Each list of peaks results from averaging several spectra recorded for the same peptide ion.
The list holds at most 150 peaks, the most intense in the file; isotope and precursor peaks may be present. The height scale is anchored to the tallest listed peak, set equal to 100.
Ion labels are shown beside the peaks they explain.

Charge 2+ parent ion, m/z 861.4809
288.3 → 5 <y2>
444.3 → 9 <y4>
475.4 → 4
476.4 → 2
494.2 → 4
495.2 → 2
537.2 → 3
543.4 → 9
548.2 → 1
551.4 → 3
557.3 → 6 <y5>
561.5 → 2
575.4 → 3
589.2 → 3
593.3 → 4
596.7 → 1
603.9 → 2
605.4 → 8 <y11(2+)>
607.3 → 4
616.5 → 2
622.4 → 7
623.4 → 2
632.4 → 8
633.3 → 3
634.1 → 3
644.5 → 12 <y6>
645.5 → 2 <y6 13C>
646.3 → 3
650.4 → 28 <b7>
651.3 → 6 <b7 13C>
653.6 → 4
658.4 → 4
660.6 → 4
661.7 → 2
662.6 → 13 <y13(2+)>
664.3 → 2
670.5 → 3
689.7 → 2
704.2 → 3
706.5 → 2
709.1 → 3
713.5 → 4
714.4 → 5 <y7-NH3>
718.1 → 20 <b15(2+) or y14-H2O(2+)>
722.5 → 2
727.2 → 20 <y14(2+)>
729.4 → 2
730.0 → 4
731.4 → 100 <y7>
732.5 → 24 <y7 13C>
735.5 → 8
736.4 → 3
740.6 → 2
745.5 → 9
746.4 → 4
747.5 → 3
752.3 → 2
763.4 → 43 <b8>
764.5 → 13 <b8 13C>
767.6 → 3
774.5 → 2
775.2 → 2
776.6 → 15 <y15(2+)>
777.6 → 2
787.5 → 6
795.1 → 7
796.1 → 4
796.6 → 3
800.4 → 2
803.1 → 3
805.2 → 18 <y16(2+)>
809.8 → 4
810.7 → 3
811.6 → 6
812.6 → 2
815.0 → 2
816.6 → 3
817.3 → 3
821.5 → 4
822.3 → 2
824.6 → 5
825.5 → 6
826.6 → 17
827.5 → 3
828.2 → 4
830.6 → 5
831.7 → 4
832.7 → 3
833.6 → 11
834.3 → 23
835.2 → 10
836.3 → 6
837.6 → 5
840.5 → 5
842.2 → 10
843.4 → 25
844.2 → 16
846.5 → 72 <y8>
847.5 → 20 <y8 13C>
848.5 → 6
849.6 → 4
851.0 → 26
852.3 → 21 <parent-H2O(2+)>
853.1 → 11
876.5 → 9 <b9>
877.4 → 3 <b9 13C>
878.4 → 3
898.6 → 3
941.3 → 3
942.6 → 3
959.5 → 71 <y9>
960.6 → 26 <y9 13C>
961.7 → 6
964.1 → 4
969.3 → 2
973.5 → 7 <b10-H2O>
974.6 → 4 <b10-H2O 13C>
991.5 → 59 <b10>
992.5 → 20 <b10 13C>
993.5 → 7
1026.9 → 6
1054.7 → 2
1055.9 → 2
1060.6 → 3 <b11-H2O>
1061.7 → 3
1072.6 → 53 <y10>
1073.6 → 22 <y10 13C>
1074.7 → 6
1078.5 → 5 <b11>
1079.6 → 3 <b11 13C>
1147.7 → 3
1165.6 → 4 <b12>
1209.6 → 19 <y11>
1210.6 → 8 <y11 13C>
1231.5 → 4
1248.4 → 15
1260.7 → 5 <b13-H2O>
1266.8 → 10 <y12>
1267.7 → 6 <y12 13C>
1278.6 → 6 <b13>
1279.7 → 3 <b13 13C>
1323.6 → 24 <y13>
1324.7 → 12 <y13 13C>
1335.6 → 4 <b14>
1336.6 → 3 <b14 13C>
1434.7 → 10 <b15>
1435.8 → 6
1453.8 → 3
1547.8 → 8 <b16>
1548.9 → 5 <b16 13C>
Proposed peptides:
* IGVEGGHLIDSSLGVLR | confident
Mods: none
Protein's organism: Rattus norvegicus
Residues the ladder does not order: none

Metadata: The sample comes from Rattus norvegicus. The peptide ions were fragmented by CID. Fragment tolerance: 0.5 m/z.